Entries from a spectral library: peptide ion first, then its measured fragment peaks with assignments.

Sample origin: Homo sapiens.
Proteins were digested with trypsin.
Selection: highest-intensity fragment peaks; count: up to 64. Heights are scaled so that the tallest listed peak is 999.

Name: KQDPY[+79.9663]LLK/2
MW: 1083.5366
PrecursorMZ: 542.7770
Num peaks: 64
227.178 37
260.200 51 y2
341.090 87
355.161 55 b3-NH3
372.190 141 b3
373.206 38
404.620 55
440.246 56
454.174 262 internal-PY[+79.9663]L
455.188 39
493.787 62 parent-H3PO4++
502.325 32
502.789 74
506.167 44
525.256 37
525.765 50
525.783 41
533.773 49 parent-H2O++
534.259 56 parent-NH3++
534.762 92
535.289 46
539.266 45
544.460 40
567.257 145 internal-PY[+79.9663]LL
568.151 34
569.206 34 internal-DPY[+79.9663]L
584.290 54
588.197 24
616.321 35 y4
667.353 52
680.239 51
682.277 37
682.293 34
683.296 35
695.240 92 b5-NH3
695.347 41
697.262 61
698.295 43
712.277 241 b5
712.296 82
713.365 605 y5
713.429 50
780.348 51
792.329 21
797.356 38
808.326 24 b6-NH3
825.346 113 b6
828.400 197 y6
828.429 25
859.457 30
876.476 32
886.454 32
904.378 54
904.405 50
911.448 63
938.439 91 b7
938.501 63
939.422 292 y7-NH3
939.460 39
956.448 70 y7
958.442 27
967.423 56
967.452 35
1084.546 999 parent
Confidence: high, 99%